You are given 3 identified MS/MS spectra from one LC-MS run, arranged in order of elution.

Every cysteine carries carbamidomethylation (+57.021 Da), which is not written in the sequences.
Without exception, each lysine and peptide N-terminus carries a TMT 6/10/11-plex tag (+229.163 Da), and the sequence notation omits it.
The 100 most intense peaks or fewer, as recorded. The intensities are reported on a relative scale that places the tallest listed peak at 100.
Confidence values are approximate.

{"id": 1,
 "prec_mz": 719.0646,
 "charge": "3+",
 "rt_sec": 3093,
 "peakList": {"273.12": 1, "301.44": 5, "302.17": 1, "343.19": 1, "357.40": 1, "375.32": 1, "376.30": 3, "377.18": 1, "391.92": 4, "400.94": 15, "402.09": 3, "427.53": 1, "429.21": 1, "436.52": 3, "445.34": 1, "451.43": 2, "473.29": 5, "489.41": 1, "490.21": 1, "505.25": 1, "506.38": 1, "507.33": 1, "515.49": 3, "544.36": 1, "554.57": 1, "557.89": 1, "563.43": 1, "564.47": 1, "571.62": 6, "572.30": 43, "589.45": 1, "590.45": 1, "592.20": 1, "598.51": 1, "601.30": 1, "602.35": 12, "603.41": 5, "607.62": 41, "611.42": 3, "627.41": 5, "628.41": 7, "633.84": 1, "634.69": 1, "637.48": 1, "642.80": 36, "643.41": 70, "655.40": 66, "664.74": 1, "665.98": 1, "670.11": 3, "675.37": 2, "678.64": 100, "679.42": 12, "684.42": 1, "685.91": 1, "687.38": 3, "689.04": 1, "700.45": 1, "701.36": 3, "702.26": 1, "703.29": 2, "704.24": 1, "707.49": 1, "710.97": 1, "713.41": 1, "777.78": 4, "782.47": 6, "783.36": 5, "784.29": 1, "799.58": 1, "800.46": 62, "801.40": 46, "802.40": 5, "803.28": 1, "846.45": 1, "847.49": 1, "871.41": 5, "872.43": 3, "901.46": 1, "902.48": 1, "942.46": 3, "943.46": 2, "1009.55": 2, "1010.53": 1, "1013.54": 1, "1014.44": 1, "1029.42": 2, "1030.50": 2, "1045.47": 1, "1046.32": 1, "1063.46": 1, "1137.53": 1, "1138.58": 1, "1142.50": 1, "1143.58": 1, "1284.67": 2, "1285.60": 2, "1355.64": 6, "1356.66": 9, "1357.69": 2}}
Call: QDQSNVQIAAAPTPEK
Confidence: 99%
Precursor mass error: +1.5 ppm | Cleavages seen: 8 of 15 | Observed mass: 2154.172 Da | Order not fixed by the main ion series: Q1-D2, Q3-N5, V6-I8, P12-T13, P14-E15
Peak labels: y1+ 376.30, y3+ 602.35, y5+ 800.46, y5++ 400.94, y6+ 871.41, y7+ 942.46, b2+ 473.29, b5+ 802.40, b8++ 572.30, b9++ 607.62, b10++ 642.80, b11+ 1355.64, b11++ 678.64, y5-H2O+ 782.47, y1+ M+1 377.18, y3+ M+1 603.41, b5+ M+1 803.28, y6+ M+1 872.43, y7+ M+1 943.46

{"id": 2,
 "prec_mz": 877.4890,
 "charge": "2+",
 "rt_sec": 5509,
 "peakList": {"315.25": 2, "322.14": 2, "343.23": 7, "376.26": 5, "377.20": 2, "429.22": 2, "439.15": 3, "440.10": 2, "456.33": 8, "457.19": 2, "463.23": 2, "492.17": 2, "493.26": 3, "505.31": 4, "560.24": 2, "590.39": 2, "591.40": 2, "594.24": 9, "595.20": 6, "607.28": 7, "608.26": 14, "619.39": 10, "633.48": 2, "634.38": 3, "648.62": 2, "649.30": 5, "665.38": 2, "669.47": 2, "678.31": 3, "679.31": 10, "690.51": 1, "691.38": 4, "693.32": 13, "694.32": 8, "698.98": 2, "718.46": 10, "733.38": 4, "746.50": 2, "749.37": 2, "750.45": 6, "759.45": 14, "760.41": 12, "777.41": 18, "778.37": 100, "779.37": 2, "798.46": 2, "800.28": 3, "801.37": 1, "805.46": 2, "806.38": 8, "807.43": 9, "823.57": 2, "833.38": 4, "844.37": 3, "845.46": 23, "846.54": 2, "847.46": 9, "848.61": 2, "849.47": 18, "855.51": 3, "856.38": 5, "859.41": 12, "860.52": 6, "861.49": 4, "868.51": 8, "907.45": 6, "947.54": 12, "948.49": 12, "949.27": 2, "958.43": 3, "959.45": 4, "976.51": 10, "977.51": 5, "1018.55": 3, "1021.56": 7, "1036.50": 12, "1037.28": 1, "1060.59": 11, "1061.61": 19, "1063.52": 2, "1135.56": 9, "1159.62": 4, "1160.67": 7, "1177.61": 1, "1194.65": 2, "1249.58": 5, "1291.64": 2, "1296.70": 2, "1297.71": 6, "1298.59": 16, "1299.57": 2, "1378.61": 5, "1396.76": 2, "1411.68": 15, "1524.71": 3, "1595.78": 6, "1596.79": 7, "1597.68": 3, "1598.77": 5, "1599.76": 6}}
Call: IIYVEESGEEK
Confidence: 99%
Precursor mass error: +4.7 ppm | Cleavages seen: 10 of 10 | Observed mass: 1752.963 Da | Order not fixed by the main ion series: none
Peak labels: y1+ 376.26, y2+ 505.31, y3+ 634.38, y4+ 691.38, y5+ 778.37, y6+ 907.45, y7+ 1036.50, y8+ 1135.56, y9+ 1298.59, y10+ 1411.68, b1+ 343.23, b2+ 456.33, b3+ 619.39, b4+ 718.46, b5+ 847.46, b6+ 976.51, b7+ 1063.52, b9+ 1249.58, b10+ 1378.61, y7-H2O+ 1018.55, b6-H2O+ 958.43, a1+ 315.25, a6+ 948.49, p-H2O++ 868.51, y1+ M+1 377.20, b2+ M+1 457.19, y5+ M+1 779.37, b5+ M+1 848.61, b6+ M+1 977.51, y9+ M+1 1299.57

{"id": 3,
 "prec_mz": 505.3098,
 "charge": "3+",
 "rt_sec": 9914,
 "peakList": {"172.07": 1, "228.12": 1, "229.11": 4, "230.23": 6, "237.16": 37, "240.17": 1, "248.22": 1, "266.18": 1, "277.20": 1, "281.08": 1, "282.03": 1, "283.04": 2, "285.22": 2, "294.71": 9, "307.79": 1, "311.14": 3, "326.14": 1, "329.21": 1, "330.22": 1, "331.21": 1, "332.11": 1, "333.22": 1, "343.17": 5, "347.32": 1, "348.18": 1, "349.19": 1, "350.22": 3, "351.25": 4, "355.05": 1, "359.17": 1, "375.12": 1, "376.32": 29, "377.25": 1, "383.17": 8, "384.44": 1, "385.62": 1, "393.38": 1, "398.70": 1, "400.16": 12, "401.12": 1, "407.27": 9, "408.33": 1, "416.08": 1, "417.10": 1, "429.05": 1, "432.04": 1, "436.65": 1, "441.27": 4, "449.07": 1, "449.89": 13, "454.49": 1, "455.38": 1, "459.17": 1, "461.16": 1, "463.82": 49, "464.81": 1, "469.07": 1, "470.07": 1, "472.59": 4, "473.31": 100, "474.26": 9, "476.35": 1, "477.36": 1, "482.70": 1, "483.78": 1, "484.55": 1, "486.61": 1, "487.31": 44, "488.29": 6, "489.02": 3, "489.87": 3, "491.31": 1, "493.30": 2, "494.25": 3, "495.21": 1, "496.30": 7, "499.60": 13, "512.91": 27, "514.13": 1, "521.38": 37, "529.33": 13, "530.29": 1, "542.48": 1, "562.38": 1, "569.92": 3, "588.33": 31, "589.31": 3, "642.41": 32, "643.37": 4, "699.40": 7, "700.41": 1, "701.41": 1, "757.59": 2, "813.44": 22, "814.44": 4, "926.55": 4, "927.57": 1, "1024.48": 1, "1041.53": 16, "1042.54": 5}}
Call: LWIGNLDPK
Confidence: 99%
Precursor mass error: +0.4 ppm | Cleavages seen: 8 of 8 | Observed mass: 1512.908 Da | Order not fixed by the main ion series: none
Peak labels: y1+ 376.32, y2+ 473.31, y2++ 237.16, y3+ 588.33, y3++ 294.71, y4++ 351.25, b1+ 343.17, b2+ 529.33, b3+ 642.41, b4+ 699.40, b4++ 350.22, b5+ 813.44, b5++ 407.27, b6+ 926.55, b6++ 463.82, b7+ 1041.53, b7++ 521.38, b8++ 569.92, p-H2O+++ 499.60, y1+ M+1 377.25, y2+ M+1 474.26, b2+ M+1 530.29, y3+ M+1 589.31, b3+ M+1 643.37, b4+ M+1 700.41, b5+ M+1 814.44, b6+ M+1 927.57, b7+ M+1 1042.54

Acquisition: Sample origin: Homo sapiens. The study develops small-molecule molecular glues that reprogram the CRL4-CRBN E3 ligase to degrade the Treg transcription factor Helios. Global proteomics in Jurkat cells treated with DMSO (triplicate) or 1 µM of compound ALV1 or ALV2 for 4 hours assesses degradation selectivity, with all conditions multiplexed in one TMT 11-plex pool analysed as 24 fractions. The sample: run type: fraction series; strain: Jurkat; material: cells; health: T-cell acute lymphoblastic leukemia cell line; time: 4 hours; tmt channels: vehicle (DMSO) x3, ALV1 1 µM, ALV2 1 µM; fraction: 5. Digested with trypsin. Fragmentation was carried out by CID, with Orbitrap Fusion Lumos as the instrument. The fragment scans are low resolution (about ±0.5 m/z).